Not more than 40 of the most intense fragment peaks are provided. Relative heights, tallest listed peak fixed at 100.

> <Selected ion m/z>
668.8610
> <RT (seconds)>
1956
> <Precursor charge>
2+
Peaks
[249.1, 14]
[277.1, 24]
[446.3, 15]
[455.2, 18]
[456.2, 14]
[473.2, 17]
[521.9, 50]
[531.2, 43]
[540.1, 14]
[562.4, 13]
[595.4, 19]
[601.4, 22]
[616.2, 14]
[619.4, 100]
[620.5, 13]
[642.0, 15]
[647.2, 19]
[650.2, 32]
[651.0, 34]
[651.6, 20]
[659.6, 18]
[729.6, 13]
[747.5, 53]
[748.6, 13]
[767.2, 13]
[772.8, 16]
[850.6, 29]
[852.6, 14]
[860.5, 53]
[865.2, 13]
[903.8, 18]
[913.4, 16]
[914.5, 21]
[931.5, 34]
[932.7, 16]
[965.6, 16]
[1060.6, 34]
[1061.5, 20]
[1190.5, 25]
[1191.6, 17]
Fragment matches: 619.4 [y5] | 747.5 [y6 +K] | 860.5 [y7 +L] | 931.5 [y8 +A] | 1060.6 [y9 +E] | 595.4 [y10++ +E] | 277.1 [b2 +FE] | 914.5 [b8] | 1190.5 [b10 +FE] | 249.1 [a2] | 521.9 [y4 or y9-H2O++] | 531.2 [y9++ or b9++] | 620.5 [y5 isotope] | 748.6 [y6 isotope] | 932.7 [y8 isotope] | 1191.6 [b10 isotope]
Proposed sequence: FEEALKPVFEK
Match confidence: almost certain
Mass error: -0.0 ppm
Bond coverage: 8 of 10
Residues whose order the peaks leave open: P7-V8, F9-E10

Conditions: Conditions of this sample: organism: Thraustochytrium sp; strain: ATCC 26185; material: cells; treatment: NaCl 0 g/L. Peptides were produced with trypsin as the protease. Dissociation method: CID. Fragments were measured at unit resolution, so match them within 0.5 m/z.